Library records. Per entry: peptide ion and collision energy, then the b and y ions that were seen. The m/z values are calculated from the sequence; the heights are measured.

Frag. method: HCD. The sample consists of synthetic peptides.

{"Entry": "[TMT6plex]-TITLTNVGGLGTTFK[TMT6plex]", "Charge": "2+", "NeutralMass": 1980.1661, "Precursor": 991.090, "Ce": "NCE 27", "Mz": [331.218, 376.276, 444.302, 545.350, 658.434, 759.481, 782.461, 873.524, 972.593, 1009.588], "int": [333, 667, 667, 667, 667, 333, 333, 333, 667, 1000], "assignment": ["b1", "y1", "b2", "b3", "b4", "b5", "y5", "b6", "b7", "y8"]}

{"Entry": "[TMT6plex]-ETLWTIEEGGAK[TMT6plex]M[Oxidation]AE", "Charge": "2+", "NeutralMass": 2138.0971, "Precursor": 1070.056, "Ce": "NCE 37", "Mz": [359.213, 460.260, 573.345, 723.391, 759.424, 794.428, 851.449, 860.472, 887.493, 908.471, 961.011, 973.556, 1102.598, 1166.556, 1231.641, 1279.640, 1288.662, 1345.684, 1380.688, 1416.721], "int": [570, 840, 1000, 70, 590, 30, 40, 490, 330, 110, 50, 450, 420, 50, 120, 30, 50, 50, 40, 60], "assignment": ["b1", "b2", "b3", "y4", "b4", "y5", "y6", "b5", "b12++", "y7", "b13++", "b6", "b7", "y9", "b8", "y10", "b9", "b10", "y11", "b11"]}

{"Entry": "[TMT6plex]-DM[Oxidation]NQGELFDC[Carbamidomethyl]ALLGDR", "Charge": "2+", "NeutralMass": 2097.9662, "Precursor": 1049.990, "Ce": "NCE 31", "Mz": [175.119, 345.197, 347.167, 460.251, 804.403, 919.430, 920.398, 1033.482, 1066.499, 1179.583, 1180.551, 1295.578, 1365.647, 1924.862], "int": [500, 312, 125, 125, 1000, 125, 188, 62, 125, 188, 125, 312, 188, 125], "assignment": ["y1", "b1", "y3", "y4", "y7", "y8", "b6", "b7", "y9", "y10", "b8", "b9", "y12", "b15"]}

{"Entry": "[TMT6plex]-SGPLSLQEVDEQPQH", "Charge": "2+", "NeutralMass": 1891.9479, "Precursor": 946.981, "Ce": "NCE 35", "Mz": [156.077, 284.135, 317.202, 374.224, 381.188, 471.276, 584.361, 638.289, 671.393, 753.316, 784.477, 852.385, 912.535, 1041.578, 1140.646, 1255.673, 1384.716, 1512.774], "int": [1000, 70, 100, 90, 700, 20, 190, 20, 260, 30, 190, 10, 160, 180, 80, 140, 90, 80], "assignment": ["y1", "y2", "b1", "b2", "y3", "b3", "b4", "y5", "b5", "y6", "b6", "y7", "b7", "b8", "b9", "b10", "b11", "b12"]}

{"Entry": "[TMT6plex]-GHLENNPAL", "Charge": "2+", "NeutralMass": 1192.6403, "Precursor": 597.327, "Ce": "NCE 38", "Mz": [132.102, 203.139, 287.192, 300.192, 333.692, 390.714, 414.235, 424.251, 447.735, 496.262, 537.335, 666.377, 780.420, 894.463], "int": [10, 70, 60, 380, 280, 520, 10, 600, 1000, 200, 260, 190, 160, 260], "assignment": ["y1", "y2", "b1", "y3", "b4++", "b5++", "y4", "b2", "b6++", "b7++", "b3", "b4", "b5", "b6"]}

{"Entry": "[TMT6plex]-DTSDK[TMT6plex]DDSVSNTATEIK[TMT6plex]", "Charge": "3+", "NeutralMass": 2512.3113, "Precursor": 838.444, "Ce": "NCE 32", "Mz": [345.197, 376.276, 446.245, 489.360, 503.284, 533.277, 560.798, 618.311, 618.402, 648.304, 661.827, 697.372, 711.362, 719.450, 754.878, 790.487, 811.899, 862.423, 891.535, 897.942, 933.515, 948.465, 1005.578, 1012.987, 1034.544, 1069.529, 1085.068, 1092.610, 1120.589, 1191.678, 1235.616, 1278.710, 1322.648, 1393.737, 1421.716, 1508.764, 1622.791], "int": [320, 730, 90, 470, 40, 70, 380, 1000, 170, 530, 300, 250, 160, 360, 120, 230, 250, 140, 110, 80, 70, 60, 100, 60, 10, 10, 40, 170, 60, 30, 110, 100, 40, 70, 30, 30, 20], "assignment": ["b1", "y1", "b2", "y2", "b5++", "b3", "b6++", "b7++", "y3", "b4", "b8++", "y11++", "b9++", "y4", "b10++", "y5", "b11++", "b12++", "y6", "b13++", "y13++", "b14++", "y7", "b15++", "y15++", "b16++", "y16++", "y8", "b6", "y9", "b7", "y10", "b8", "y11", "b9", "y12", "b11"]}

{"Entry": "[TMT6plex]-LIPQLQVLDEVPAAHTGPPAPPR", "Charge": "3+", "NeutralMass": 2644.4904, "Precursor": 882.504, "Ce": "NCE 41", "Mz": [175.119, 272.172, 343.254, 369.224, 440.262, 456.338, 465.251, 500.770, 537.314, 553.391, 584.815, 634.367, 681.450, 691.389, 792.436, 794.534, 922.592, 929.495, 1000.532, 1021.661, 1071.569, 1134.745, 1168.622, 1249.772, 1267.691, 1378.814, 1396.733, 1511.760, 1624.844], "int": [60, 20, 420, 140, 10, 1000, 30, 10, 50, 20, 40, 140, 690, 220, 170, 230, 200, 80, 50, 60, 40, 10, 440, 20, 30, 20, 20, 20, 10], "assignment": ["y1", "y2", "b1", "y3", "y4", "b2", "y9++", "y10++", "y5", "b3", "y12++", "y6", "b4", "y7", "y8", "b5", "b6", "y9", "y10", "b7", "y11", "b8", "y12", "b9", "y13", "b10", "y14", "y15", "y16"]}

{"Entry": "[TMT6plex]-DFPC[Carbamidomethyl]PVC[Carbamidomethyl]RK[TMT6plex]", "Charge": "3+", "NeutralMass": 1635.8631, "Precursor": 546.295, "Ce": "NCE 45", "Mz": [345.197, 376.276, 444.768, 492.266, 524.783, 573.310, 589.318, 646.844, 749.349, 888.529, 1048.559, 1145.612], "int": [750, 570, 70, 1000, 40, 130, 70, 90, 270, 100, 40, 60], "assignment": ["b1", "y1", "y5++", "b2", "y6++", "y7++", "b3", "y8++", "b4", "y5", "y6", "y7"]}

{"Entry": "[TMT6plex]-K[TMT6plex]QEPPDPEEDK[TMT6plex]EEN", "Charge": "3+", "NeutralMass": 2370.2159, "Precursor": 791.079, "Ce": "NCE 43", "Mz": [133.061, 294.218, 358.247, 422.768, 471.295, 519.821, 577.335, 587.428, 609.788, 715.487, 715.828, 748.404, 764.354, 812.417, 844.529, 863.431, 941.582, 992.473, 1121.516, 1153.662, 1218.569, 1333.596, 1430.648, 1527.701], "int": [40, 260, 460, 1000, 700, 60, 920, 350, 50, 260, 10, 300, 30, 30, 350, 90, 20, 80, 60, 140, 300, 20, 20, 30], "assignment": ["y1", "b1++", "b2++", "b3++", "b4++", "b5++", "b6++", "b1", "y8++", "b2", "y10++", "y4", "y11++", "b10++", "b3", "y5", "b4", "y6", "y7", "b6", "y8", "y9", "y10", "y11"]}

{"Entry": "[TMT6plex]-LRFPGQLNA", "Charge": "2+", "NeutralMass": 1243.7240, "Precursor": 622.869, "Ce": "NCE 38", "Mz": [204.098, 317.182, 343.254, 372.242, 400.753, 464.782, 499.355, 521.324, 578.345, 599.315, 646.424, 746.383, 800.498, 902.484, 928.557, 1041.641], "int": [290, 50, 100, 30, 220, 1000, 180, 400, 690, 140, 90, 30, 100, 50, 330, 60], "assignment": ["y2", "y3", "b1", "b4++", "b5++", "b6++", "b2", "b7++", "b8++", "y6", "b3", "y7", "b5", "y8", "b6", "b7"]}

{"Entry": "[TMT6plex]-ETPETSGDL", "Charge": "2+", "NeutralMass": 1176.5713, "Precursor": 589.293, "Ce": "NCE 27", "Mz": [132.102, 247.129, 304.150, 460.260, 492.230, 686.356, 787.404, 874.436, 931.457, 1046.484], "int": [360, 420, 70, 450, 70, 1000, 610, 250, 360, 490], "assignment": ["y1", "y2", "y3", "b2", "y5", "b4", "b5", "b6", "b7", "b8"]}

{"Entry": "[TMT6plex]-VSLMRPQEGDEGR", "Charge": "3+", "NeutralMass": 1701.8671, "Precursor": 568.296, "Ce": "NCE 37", "Mz": [175.119, 232.140, 329.239, 361.183, 408.752, 416.271, 444.196, 476.210, 521.307, 529.355, 533.231, 585.829, 614.339, 660.395, 662.274, 671.853, 687.825, 736.374, 764.885, 790.333, 887.385], "int": [310, 490, 130, 700, 220, 170, 130, 30, 50, 300, 160, 80, 60, 130, 100, 1000, 200, 300, 170, 70, 490], "assignment": ["y1", "y2", "b1", "y3", "b5++", "b2", "y8++", "y4", "b7++", "b3", "y5", "b8++", "b9++", "b4", "y6", "b10++", "y12++", "b11++", "b12++", "y7", "y8"]}